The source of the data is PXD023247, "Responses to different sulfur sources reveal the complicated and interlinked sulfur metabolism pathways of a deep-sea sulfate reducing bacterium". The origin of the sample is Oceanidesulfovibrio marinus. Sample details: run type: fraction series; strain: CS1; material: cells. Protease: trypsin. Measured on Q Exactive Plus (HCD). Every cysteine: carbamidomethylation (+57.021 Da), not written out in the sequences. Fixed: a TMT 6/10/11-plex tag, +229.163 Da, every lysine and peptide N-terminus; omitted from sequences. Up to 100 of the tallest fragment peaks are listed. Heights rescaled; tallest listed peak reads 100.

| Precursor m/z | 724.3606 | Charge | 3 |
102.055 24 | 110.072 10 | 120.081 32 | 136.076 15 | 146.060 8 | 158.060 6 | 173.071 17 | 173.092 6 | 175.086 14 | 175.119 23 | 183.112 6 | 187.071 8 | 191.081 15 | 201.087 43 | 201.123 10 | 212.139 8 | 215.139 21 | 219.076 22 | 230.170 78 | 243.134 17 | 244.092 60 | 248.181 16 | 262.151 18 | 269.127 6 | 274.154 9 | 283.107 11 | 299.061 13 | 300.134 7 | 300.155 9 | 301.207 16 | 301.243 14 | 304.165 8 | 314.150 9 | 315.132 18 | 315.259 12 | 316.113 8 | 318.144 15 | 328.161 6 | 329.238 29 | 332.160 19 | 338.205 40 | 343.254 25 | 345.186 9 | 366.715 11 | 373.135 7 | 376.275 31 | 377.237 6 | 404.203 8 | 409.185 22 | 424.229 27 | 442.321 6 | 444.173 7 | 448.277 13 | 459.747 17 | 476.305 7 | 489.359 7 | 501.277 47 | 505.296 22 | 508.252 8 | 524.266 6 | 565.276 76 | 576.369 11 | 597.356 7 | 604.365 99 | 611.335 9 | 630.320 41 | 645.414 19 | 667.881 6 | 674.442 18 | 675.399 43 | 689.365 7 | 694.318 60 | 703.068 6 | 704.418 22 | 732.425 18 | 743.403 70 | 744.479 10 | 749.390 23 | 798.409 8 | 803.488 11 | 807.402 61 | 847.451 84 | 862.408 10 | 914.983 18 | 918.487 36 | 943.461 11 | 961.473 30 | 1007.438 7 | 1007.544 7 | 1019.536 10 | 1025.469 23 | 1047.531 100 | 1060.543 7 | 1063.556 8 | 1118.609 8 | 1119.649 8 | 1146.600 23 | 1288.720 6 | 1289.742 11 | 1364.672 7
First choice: AFGVAGDAEVW(+31.99)LEGVM(+15.99)SR [0.90]
Mods: dioxidation on W11 and oxidation on M16
Elemental formula: C92[13C]4H148N23[15N]O31S
Calculated mass: 2170.0568 Da
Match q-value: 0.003
Explained peaks: 102.06 [immonium E], 120.08 [immonium F], 175.12 [y1], 230.17 [cleaved tag], 244.09 [int AGD], 262.15 [y2], 300.16 [int AEV], 301.21 [b1], 304.17 [int FGV], 315.13 [int AGDA], 316.11 [int DAE], 345.19 [y3-CH4SO], 373.14 [int GDAE], 404.20 [y7 2+], 409.19 [y3], 448.28 [b2], 501.28 [y5-CH4SO], 505.30 [b3], 508.25 [y4], 565.28 [y5], 576.37 [a4], 604.37 [b4], 630.32 [y6-CH4SO], 675.40 [b5], 694.32 [y6], 732.43 [b6], 743.40 [y7-CH4SO], 807.40 [y7], 847.45 [b7], 862.41 [y16 2+], 918.49 [b8], 961.47 [y8-CH4SO], 1019.54 [a9], 1025.47 [y8], 1047.53 [b9], 1060.54 [y9-CH4SO], 1118.61 [a10], 1146.60 [b10], 1364.67 [b11]